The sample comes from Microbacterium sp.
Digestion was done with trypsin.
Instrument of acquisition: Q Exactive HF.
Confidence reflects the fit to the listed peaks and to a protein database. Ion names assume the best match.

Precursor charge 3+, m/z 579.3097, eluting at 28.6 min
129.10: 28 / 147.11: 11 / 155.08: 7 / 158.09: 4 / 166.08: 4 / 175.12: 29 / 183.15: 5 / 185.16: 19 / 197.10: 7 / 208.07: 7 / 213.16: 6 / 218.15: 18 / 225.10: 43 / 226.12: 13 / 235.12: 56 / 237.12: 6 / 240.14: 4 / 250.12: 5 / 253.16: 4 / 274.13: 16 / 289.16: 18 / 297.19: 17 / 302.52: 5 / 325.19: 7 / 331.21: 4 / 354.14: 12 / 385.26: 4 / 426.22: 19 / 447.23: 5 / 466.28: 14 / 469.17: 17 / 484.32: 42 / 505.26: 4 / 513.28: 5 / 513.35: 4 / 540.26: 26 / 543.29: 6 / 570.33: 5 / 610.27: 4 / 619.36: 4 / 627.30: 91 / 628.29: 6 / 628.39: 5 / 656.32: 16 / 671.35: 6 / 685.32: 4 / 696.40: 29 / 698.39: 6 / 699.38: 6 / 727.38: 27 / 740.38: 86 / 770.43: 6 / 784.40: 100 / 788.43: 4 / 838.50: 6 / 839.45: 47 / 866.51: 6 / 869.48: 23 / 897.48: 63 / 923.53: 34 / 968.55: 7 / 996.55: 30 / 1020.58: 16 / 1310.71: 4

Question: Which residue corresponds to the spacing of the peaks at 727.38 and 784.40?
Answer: The spacing of 57.02 matches glycine (G), whose residue mass is 57.02.

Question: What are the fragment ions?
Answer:
* 175.12 = y1
* 289.16 = y3
* 426.22 = y4
* 540.26 = y5
* 627.30 = y6
* 740.38 = y7
* 839.45 = y8
* 513.28 = b5
* 727.38 = b7
* 784.40 = b8
* 897.48 = b9
* 996.55 = b10
* 1310.71 = b13
* 158.09 = y1-NH3
* 610.27 = y6-NH3
* 253.16 = b2-NH3
* 699.38 = a7
* 869.48 = a9
* 968.55 = a10
* 185.16 = int(IV-CO)
* 213.16 = int(IV)

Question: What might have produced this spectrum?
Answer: LRDAGVDGIVLSNHGGR
Match probability: 99%

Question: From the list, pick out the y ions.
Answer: y1, y3, y4, y5, y6, y7 and y8.